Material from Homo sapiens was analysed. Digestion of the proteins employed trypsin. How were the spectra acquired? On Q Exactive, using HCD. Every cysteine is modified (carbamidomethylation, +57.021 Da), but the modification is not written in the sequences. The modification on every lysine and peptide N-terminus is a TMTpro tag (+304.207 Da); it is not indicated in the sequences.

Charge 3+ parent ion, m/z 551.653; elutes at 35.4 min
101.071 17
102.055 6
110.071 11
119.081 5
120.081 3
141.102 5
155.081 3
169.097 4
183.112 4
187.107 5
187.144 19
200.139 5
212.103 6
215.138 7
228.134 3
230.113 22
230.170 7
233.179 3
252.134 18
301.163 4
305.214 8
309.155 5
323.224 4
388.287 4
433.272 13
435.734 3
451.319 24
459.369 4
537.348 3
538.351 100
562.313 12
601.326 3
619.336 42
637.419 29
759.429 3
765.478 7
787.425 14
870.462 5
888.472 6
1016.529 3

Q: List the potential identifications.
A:
1) QEGPATQVSK | 0.99

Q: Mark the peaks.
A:
451.319  y1
538.351  y2
637.419  y3
765.478  y4
433.272  b1
562.313  b2
619.336  b3
787.425  b5
888.472  b6
1016.529  b7
601.326  b3-H2O
870.462  b6-H2O
759.429  a5
141.102  PA-CO internal
155.081  GP internal
169.097  PA internal
187.107  VS internal
200.139  QV-CO internal
212.103  TQ-H2O internal
228.134  QV internal
230.113  TQ internal
101.071  imm Q
102.055  imm E
305.214  tag ion

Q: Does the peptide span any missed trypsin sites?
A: None present.

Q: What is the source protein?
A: Treacle protein (TCOF1, Q13428), residues 1055 to 1064.